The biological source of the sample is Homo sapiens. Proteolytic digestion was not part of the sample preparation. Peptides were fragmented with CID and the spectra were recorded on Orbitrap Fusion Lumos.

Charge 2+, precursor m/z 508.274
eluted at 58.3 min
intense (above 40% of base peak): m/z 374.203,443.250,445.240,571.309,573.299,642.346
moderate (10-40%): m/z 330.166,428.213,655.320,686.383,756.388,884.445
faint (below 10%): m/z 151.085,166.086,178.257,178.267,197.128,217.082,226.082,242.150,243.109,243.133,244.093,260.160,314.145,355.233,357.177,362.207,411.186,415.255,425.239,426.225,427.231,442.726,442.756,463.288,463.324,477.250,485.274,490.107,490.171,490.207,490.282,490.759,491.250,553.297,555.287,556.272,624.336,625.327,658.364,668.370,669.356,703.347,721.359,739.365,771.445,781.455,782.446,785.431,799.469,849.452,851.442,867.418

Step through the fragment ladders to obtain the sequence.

The uncharged mass of the precursor at m/z 508.274 (2+) is 1014.533 Da.

y series, C-terminal end first, starting from the mass of water plus a proton (19.018):
y2 260.160: +241.142 = a gap, perhaps L/I + Q
y3 374.203: +114.043 = N
y4 445.240: +71.037 = A
y5 573.299: +128.059 = Q
y6 686.383: +113.084 = L/I
y7 799.469: +113.086 = L/I
Remaining mass between the last y ion and MH+: 216.07 = a gap, perhaps D + T, or E + S

b-ion series, N-terminus onward, starting at 1.007 (a proton):
b2 217.082: +216.075 = a gap, perhaps C + L/I, or D + T, or E + S
b3 330.166: +113.084 = L/I
b4 443.250: +113.084 = L/I
b5 571.309: +128.059 = Q
b6 642.346: +71.037 = A
b7 756.388: +114.042 = N
b8 884.445: +128.057 = Q
Whole peptide (MH+, less water) minus the last b ion: 113.09 = L/I

Together the steps give {216.075}LLQANQL, with each open stretch written as its mass. Any L could be I.

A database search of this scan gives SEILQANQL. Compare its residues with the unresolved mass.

Gap 216.075 -> SE (216.075)
Calculated mass 1014.535 Da; observed 1014.533 Da.

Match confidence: 99%
Marked peaks: 217.082: b2 | 242.150: y2-H2O | 243.109: int. NQ | 243.133: y2-NH3 | 260.160: y2 | 314.145: int. QAN | 330.166: b3 | 355.233: int. ILQ | 357.177: y3-NH3 | 374.203: y3 | 415.255: a4 | 425.239: b4-H2O | 427.231: y4-H2O | 428.213: y4-NH3 | 443.250: b4 | 445.240: y4 | 553.297: b5-H2O | 556.272: y5-NH3 | 571.309: b5 | 573.299: y5 | 624.336: b6-H2O | 642.346: b6 | 669.356: y6-NH3 | 686.383: y6 | 739.365: b7-NH3 | 756.388: b7 | 782.446: y7-NH3 | 799.469: y7 | 867.418: b8-NH3 | 884.445: b8